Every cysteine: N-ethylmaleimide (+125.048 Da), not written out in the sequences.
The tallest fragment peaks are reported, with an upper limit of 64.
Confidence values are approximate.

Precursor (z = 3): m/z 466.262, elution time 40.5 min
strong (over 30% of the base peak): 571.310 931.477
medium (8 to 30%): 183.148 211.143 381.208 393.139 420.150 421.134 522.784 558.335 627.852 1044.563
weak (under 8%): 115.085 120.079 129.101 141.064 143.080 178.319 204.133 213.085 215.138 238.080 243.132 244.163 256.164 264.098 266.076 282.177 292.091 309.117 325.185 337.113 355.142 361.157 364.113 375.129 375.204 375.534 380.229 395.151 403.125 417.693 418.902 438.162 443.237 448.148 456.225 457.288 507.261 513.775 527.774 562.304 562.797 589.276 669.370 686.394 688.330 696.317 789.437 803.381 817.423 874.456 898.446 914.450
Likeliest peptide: AAIPLGGMQTGRPK
Confidence: secure
Modified residues: none
Monoisotopic mass: 1395.7657 Da
Intensity explained: 67%
Protein match: ubiquitinyl hydrolase 1 (FGENESH: predicted gene_2.633, A0A0K3C9Q1)
Residues: 138-151
Taxon: Rhodotorula toruloides
Explained peaks: y2 (244.163), y4 (457.288), y5 (558.335), y6 (686.394), y8 (874.456), y9 (931.477), y10 (1044.563), y10^2 (522.784), y11^2 (571.310), y11^3 (381.208), y12^2 (627.852), y12^3 (418.902), b2 (143.080), b3 (256.164), y1-H2O (129.101), y6-NH3 (669.370), y9-NH3 (914.450), y10-H2O^2 (513.775), y11-H2O^2 (562.304), y11-NH3^2 (562.797), a2 (115.085), internal IP-CO (183.148), internal IP (211.143), internal PLGG (325.185), internal QTGR (443.237), internal PLGGM (456.225)

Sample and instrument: The study covers Yarrowia lipolytica and Rhodotorula toruloides. Recorded for this sample: strain: IFO0880; material: cells; method: label-free data-dependent acquisition, Orbitrap Fusion Lumos. Digest: trypsin. The fragmentation method was HCD.